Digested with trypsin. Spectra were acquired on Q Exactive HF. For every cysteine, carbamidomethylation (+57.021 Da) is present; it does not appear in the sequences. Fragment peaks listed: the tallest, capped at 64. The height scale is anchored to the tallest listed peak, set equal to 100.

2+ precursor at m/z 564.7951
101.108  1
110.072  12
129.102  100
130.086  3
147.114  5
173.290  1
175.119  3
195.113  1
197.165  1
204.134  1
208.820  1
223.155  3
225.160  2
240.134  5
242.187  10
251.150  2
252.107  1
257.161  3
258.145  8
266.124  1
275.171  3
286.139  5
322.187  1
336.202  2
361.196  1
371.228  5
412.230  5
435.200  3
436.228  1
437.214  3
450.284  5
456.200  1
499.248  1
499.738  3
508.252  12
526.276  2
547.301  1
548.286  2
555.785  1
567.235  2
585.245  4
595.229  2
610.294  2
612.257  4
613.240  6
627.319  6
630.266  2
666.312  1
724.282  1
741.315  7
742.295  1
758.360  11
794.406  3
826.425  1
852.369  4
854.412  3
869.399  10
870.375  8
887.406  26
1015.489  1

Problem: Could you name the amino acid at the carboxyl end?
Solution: Lysine, K.

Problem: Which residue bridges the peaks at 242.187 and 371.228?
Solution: Spacing 129.041 -> glutamate (E), residue mass 129.043.

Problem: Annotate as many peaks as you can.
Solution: {"imm K": 101.108, "imm H": 110.072, "y1-H2O": 129.102, "y1-NH3": 130.086, "y1": 147.114, "b2-NH3": 225.160, "b2": 242.187, "int NH": 252.107, "y2-H2O": 257.161, "y2-NH3": 258.145, "int HQ": 266.124, "y2": 275.171, "b3": 371.228, "y3": 412.230, "y7-H2O^2": 435.200, "y8-H2O^2": 499.248, "y8-NH3^2": 499.738, "y8^2": 508.252, "y4": 526.276, "prec-H2O^2": 555.785, "y5-NH3": 610.294, "y5": 627.319, "y6": 758.360, "a7": 826.425, "b7": 854.412, "y7-H2O": 869.399, "y7-NH3": 870.375, "y7": 887.406, "y8": 1015.489}

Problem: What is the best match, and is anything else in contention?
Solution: LKEMTNHQK
Estimated probability: 99%

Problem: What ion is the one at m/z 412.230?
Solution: Ion: y3. m/z: 412.230. Corresponds to the last 3 residues (HQK), charge 1+.

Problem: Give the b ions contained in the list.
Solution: b2, b3 and b7.